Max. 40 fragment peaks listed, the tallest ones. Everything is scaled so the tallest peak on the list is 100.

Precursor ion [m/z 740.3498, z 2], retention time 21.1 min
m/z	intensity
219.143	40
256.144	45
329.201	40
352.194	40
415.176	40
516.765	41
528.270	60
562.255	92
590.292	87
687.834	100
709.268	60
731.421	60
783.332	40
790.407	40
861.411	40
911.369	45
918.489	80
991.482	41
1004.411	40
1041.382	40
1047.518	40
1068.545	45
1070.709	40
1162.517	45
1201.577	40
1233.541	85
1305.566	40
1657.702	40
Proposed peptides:
* FVADEGASLSAEQR	almost certain, 99%
Mods: none; Chemical formula: C62H98N18O24; Calculated mass: 1478.7001 Da; Explained intensity: 41%; Measured neutral mass: 1478.685 Da; Order not shown by the fragments: F1-V2, S8-L9, S10-Q13
Fragment ions: 219.143 (a2) | 562.255 (b5) | 590.292 (y5) | 790.407 (y7) | 861.411 (y8) | 918.489 (y9) | 1047.518 (y10) | 1162.517 (y11) | 1233.541 (y12) | 1305.566 (b13)

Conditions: In terms of species, the sample is from Klebsiella pneumoniae subsp. pneumoniae KP5-1. Shotgun proteomics of clinical Klebsiella pneumoniae isolates, comparing isolates that produce extended-spectrum beta-lactamase (ESBL) with non-producers. Digestion was done with trypsin. Instrument for these spectra: TripleTOF 5600.